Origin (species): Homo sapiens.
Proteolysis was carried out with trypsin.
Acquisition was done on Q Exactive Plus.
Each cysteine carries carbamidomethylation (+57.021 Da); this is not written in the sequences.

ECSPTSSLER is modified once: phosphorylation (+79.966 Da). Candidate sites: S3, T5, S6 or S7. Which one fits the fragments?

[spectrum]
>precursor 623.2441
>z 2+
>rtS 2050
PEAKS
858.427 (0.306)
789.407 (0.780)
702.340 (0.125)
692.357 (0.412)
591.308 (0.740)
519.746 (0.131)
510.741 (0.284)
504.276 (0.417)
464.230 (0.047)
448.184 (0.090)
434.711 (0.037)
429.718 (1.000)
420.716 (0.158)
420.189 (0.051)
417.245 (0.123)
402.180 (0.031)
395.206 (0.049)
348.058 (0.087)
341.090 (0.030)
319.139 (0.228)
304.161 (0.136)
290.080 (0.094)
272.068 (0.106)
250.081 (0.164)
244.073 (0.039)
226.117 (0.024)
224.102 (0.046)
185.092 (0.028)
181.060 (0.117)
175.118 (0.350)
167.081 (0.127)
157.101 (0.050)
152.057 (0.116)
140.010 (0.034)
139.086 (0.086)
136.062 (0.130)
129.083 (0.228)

ECS[+79.9663]PTSSLER, with S3 as the site. The signal assigned to y(7)++ at 395.206, y(6) at 692.357 and y(7) at 789.407 is compatible with S3 and not with T5. Checked against y(5) at 591.308, y(6) at 692.357 and y(7) at 789.407: S3 fits, no fit for S6. The observation of y(4) at 504.276, y(5) at 591.308 and y(7) at 789.407 is consistent with S3 and inconsistent with S7.

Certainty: confident, 99%
Fragment annotation:
- y(1), 175.118
- b(2)-H2O, 272.068
- b(2), 290.080
- y(2), 304.161
- y(7)++, 395.206
- y(3), 417.245
- y(8)-H3PO4++, 429.718
- y(4), 504.276
- y(5), 591.308
- y(6), 692.357
- y(7), 789.407
- y(8)-H3PO4, 858.427